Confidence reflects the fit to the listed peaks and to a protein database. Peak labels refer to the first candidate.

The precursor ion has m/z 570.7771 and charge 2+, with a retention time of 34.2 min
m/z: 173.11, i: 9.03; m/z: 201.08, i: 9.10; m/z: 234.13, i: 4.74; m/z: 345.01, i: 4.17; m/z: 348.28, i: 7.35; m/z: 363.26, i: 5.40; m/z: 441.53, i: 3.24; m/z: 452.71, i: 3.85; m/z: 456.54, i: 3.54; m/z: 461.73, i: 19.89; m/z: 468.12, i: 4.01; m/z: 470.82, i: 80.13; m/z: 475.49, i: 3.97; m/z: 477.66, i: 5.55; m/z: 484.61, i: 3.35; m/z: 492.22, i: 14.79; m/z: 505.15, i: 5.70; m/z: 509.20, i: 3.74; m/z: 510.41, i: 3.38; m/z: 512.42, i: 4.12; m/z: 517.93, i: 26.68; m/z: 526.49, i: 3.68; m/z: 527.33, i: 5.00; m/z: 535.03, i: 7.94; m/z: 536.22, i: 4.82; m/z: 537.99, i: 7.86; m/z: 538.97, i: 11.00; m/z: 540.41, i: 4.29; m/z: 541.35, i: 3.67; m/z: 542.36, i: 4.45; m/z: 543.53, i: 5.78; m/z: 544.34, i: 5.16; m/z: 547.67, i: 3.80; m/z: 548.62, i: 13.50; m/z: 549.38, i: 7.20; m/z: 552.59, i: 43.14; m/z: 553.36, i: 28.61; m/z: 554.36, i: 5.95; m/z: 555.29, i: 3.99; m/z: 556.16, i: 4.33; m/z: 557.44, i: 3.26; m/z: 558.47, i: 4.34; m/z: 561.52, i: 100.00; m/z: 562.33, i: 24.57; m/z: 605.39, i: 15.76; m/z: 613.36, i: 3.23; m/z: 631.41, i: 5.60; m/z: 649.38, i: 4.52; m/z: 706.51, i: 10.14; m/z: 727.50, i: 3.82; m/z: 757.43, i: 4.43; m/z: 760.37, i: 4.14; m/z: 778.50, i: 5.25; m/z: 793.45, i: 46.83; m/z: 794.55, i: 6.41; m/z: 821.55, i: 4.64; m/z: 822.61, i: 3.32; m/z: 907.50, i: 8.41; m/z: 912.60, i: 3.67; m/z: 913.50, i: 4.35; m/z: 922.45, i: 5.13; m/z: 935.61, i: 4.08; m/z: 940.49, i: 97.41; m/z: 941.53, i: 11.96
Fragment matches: a2 = 173.11, b2 = 201.08, y2 = 234.13, b3 = 348.28, y3 = 363.26, y8-H2O 2+ = 461.73, y8 2+ = 470.82, y4 = 492.22, y9 2+ = 527.33, prec-H2O 2+ = 561.52, y5 = 605.39, b6-H2O = 631.41, b6 = 649.38, y6 = 706.51, b7-H2O = 760.37, b7 = 778.50, y7 = 793.45, y7 13C = 794.55, b8 = 907.50, y8-H2O = 922.45, y8 = 940.49, y8 13C = 941.53
Match: SIM(+15.99)STLEESK
P(correct): 99%
Also possible: none found
Theoretical neutral mass: 1139.5380 Da | Precursor mass error: +1.4 ppm | Explained intensity: 61% | Bonds covered: 8 of 9 | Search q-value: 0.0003 | Source protein: Ribosome-binding ATPase YchF (ychF, Q182Z7) | Order taken from the database: S9-K10

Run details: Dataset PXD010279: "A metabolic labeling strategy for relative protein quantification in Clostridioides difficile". Organism: Clostridioides difficile 630. The sample: strain: 630Δerm; material: cells; extract: cytosolic protein fraction; medium: brain heart infusion (BHI) complex medium; time: late exponential phase; internal standard: 15N-labelled cells grown on 15N-CDCM. Enzyme used for proteolysis: trypsin. Fragment spectra were generated by CID and measured on LTQ Orbitrap Velos. Fragments were measured at unit resolution, so match them within 0.5 m/z.